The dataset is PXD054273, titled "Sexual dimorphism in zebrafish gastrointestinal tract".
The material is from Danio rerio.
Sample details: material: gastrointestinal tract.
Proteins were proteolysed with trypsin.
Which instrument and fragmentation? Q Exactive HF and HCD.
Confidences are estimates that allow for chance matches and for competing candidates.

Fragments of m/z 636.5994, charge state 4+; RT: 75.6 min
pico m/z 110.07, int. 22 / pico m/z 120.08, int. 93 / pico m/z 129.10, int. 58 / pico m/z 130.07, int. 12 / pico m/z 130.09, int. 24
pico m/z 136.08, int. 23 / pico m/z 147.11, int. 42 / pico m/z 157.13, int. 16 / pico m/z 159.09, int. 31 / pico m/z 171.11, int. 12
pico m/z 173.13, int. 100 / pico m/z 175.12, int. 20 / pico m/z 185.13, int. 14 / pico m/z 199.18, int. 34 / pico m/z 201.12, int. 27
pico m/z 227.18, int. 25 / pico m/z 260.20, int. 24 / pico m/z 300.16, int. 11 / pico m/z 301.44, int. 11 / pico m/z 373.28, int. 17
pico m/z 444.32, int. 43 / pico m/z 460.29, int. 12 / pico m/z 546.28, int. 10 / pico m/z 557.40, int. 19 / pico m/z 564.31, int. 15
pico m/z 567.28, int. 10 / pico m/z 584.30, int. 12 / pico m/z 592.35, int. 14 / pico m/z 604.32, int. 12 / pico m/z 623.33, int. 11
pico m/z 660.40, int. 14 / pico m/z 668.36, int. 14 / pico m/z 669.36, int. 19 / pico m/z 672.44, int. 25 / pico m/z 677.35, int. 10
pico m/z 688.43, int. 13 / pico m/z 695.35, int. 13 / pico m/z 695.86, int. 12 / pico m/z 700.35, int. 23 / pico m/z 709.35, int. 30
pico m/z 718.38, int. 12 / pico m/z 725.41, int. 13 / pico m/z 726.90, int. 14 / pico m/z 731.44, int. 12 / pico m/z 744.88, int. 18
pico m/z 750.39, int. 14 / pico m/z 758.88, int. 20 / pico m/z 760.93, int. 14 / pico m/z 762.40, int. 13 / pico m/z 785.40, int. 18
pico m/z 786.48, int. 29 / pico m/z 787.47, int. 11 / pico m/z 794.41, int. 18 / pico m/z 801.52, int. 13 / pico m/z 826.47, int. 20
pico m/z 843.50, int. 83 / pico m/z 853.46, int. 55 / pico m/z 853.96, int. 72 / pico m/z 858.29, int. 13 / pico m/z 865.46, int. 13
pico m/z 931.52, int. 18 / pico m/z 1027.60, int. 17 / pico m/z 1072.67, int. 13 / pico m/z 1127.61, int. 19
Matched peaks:
147.11 y1 +K
260.20 y2 +I
373.28 y3 +L
444.32 y4 +A
557.40 y5 +I
672.44 y6 +D
786.48 y7 +N
843.50 y8 +G
1027.60 y10 +AL
762.40 y14²⁺
227.18 b2 +II
592.35 b5 +VHE
709.35 b11²⁺
758.88 b12²⁺ +V
794.41 b13²⁺ +A
129.10 y1-H2O
130.09 y1-NH3
826.47 y8-NH3
700.35 b11-H2O²⁺
785.40 b13-H2O²⁺
199.18 a2
157.13 int. AL-CO
171.11 int. VA
185.13 int. AL
300.16 int. DIA
110.07 H immonium
120.08 F immonium
159.09 W immonium
Plausible peptides:
1) IIVHEKWNSM(+31.99)FVALGNDIALIK (confidence 50%)
2) IIVHEKW(+31.99)NSMFVALGNDIALIK (confidence 35%)
Source protein: Elastase 3 like isoform X1 (ela3l, A0A8M9QDY3) | Residues: 105-126 | Organism: Danio rerio